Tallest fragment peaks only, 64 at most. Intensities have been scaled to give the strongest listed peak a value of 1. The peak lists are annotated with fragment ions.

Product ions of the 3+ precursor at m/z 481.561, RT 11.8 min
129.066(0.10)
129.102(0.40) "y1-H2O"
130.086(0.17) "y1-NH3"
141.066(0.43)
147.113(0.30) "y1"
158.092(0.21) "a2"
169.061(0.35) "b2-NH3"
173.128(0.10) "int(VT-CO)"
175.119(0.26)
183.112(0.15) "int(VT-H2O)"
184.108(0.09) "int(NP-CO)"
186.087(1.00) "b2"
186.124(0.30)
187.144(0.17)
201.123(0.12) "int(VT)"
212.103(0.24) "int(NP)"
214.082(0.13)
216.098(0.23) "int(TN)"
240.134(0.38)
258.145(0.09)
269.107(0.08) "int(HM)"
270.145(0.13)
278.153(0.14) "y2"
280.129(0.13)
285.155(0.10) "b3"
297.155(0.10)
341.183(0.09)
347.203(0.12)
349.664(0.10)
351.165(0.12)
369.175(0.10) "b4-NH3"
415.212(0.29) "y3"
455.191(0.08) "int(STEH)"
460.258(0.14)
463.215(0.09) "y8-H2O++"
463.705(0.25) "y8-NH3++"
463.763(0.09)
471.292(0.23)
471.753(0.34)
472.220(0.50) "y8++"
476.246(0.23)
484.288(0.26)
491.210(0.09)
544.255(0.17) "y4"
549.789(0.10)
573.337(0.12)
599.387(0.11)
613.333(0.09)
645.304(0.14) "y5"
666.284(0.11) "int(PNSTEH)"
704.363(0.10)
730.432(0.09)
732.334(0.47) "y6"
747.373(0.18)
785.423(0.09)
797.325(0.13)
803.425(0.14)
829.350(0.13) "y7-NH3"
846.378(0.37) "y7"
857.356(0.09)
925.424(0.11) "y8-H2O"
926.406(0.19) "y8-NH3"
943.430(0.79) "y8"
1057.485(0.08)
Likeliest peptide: ANVTNPNSTEHMK
Est. probability: 0.99
Not ruled out: nothing close
Formula: C58H95N19O22S
Backbone bonds with an ion: 10 of 12
From protein: Importin subunit beta-1 (KPNB1, Q14974)
Protein positions: 135-147

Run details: The sample comes from Homo sapiens. Sample conditions: clinical group: histologically normal; time: adult; material: monocytes; extract: basic reversed-phase peptide fractionation; method: basic reversed-phase fractionation, LTQ Orbitrap Elite; fraction: 11. Note that fragmentation was by HCD.